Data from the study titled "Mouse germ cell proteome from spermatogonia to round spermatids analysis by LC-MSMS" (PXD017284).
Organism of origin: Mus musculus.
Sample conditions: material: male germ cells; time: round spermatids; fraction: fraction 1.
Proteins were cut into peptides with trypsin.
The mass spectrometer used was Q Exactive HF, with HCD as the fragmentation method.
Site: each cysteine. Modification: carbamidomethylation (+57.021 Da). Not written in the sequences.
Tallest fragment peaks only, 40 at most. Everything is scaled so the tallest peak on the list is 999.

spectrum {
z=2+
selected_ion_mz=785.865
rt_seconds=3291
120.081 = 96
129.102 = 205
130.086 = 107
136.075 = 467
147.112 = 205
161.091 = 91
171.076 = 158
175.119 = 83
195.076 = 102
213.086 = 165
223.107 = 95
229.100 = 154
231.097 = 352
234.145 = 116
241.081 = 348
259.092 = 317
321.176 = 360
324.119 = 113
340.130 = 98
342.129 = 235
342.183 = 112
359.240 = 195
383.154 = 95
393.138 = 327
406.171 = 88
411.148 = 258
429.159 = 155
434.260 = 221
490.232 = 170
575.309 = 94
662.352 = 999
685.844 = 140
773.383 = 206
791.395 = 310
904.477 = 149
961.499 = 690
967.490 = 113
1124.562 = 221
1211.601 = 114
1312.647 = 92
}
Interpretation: EETSYGIEPMLSSK (prob. 0.99)
Mods: none; Intensity explained: 71%; Cleavages seen: 11 of 13; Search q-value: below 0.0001; Measured neutral mass: 1569.715 Da; Residues whose order the peaks leave open: P9-M10
Annotated peaks: [(129.102, "y1-H2O"), (130.086, "y1-NH3"), (136.075, "Y immonium"), (147.112, "y1"), (229.100, "int PM"), (231.097, "a2"), (234.145, "y2"), (241.081, "b2-H2O"), (259.092, "b2"), (321.176, "y3"), (342.129, "b3-H2O"), (342.183, "int PML"), (429.159, "b4-H2O"), (434.260, "y4"), (662.352, "y6"), (773.383, "y7-H2O"), (791.395, "y7"), (904.477, "y8"), (961.499, "y9"), (1124.562, "y10"), (1211.601, "y11"), (1312.647, "y12")]